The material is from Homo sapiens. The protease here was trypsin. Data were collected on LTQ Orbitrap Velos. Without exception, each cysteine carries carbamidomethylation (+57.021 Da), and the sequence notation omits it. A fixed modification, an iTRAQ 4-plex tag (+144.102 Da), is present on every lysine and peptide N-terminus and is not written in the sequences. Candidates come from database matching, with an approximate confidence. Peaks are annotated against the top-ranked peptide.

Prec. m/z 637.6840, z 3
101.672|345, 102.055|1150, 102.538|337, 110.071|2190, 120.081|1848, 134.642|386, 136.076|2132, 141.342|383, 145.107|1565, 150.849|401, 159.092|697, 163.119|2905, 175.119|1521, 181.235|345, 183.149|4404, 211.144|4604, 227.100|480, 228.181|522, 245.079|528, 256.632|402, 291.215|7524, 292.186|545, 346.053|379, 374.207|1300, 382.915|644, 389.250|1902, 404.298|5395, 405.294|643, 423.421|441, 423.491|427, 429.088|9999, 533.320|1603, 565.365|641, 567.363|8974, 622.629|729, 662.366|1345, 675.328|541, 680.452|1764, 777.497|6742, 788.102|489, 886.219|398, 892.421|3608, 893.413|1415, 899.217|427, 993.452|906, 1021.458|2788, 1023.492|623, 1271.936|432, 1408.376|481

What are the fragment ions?
291.22 = y1 +K, 404.30 = y2 +L, 567.36 = y3 +Y, 680.45 = y4 +L, 777.50 = y5 +P, 389.25 = y5++, 533.32 = b3 +LFQ, 662.37 = b4 +E, 892.42 = b6 +DD, 1021.46 = b7 +E, 183.15 = int(IP-CO), 211.14 = int(IP), 245.08 = int(ED), 374.21 = int(PLY), 102.06 = imm. E, 120.08 = imm. F, 136.08 = imm. Y, 145.11 = whole tag

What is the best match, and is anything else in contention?
LFQEDDEIPLYLK
Confidence: 0.99

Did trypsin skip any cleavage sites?
No.

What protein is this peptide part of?
Cytochrome c oxidase subunit 7A2, mitochondrial (COX7A2, P14406), residues 34 to 46.